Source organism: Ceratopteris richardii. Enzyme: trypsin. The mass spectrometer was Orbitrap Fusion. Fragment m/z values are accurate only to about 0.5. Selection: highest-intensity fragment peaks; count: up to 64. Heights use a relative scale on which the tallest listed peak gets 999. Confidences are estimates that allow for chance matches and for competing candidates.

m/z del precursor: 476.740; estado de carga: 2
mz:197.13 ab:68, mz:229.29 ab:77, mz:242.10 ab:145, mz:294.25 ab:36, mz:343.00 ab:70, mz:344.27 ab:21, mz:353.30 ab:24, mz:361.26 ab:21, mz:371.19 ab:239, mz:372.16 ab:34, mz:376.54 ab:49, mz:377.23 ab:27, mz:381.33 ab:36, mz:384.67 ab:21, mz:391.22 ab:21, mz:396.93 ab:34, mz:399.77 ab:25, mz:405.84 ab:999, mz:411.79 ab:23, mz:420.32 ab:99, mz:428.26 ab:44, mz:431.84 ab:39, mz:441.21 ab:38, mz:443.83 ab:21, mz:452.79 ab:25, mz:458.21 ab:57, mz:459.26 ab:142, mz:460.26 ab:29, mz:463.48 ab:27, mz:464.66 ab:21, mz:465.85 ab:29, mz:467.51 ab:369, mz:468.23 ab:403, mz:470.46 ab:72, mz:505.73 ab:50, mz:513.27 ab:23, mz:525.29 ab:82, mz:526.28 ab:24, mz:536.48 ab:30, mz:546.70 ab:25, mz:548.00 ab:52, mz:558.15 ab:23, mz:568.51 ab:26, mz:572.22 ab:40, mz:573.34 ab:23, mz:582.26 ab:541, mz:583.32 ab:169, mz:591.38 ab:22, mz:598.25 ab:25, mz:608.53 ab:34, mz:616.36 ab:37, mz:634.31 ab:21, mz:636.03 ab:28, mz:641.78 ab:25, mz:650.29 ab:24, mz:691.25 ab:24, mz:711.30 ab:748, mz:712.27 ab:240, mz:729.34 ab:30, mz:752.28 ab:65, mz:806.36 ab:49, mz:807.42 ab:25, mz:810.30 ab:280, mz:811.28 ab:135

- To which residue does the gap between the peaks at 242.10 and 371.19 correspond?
  Gap of 129.09 observed, consistent with residue mass 129.04 for glutamate (E).

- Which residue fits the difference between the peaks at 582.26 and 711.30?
  They sit 129.04 apart, and that matches glutamate (E) (residue mass 129.04).

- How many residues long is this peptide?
  It has 10 residues.

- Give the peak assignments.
  y2 294.25, y3 381.33, y5 525.29, y6 582.26, y7 711.30, y8 810.30, y8^2 405.84, b3 242.10, b4 371.19, b5 428.26, b7 572.22, b9 806.36, precursor-H2O^2 467.51, b4 isotope 372.16, y5 isotope 526.28, y6 isotope 583.32, y7 isotope 712.27, b9 isotope 807.42, y8 isotope 811.28

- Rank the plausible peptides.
  AAVEGGSSFK [confident, 99%]

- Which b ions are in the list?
  b3, b4, b5, b7 and b9.

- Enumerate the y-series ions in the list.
  y2, y3, y5, y6, y7 and y8.

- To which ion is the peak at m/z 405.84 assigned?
  The peak at m/z 405.84 belongs to y8^2, i.e. the last 8 residues (VEGGSSFK), charge 2+.

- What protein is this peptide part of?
  Glycosyltransferase (KP509_16G029000, A0A8T2SXJ4), residues 443 to 452.